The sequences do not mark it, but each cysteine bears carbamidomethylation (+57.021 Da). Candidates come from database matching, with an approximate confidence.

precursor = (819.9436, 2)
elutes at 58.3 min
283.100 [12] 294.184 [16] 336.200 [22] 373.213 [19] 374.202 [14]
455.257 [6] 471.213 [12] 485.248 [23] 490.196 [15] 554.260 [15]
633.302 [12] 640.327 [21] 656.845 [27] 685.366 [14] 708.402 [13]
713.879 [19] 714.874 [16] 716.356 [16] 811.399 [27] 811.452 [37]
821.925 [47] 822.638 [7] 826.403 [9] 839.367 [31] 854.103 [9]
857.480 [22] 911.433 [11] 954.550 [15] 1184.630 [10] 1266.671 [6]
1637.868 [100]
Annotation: 373.213 -> y3 | 708.402 -> y6 | 954.550 -> y8 | 1184.630 -> y10 | 656.845 -> y11++ | 713.879 -> y12++ | 455.257 -> b4 | 1266.671 -> b11
Proposed sequence: VINQETVFHVVEPK
How sure: 0.90
Elemental formula: C75H119N19O22; Mass error: -3.1 ppm; Intensity explained: 18%; Measured neutral mass: 1637.873 Da

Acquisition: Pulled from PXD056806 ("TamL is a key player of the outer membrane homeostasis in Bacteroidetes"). The specimen is from Flavobacterium johnsoniae. Recorded for this sample: medium: CYE medium. The peptides result from digestion with trypsin. Measurements were performed with timsTOF Pro as the instrument.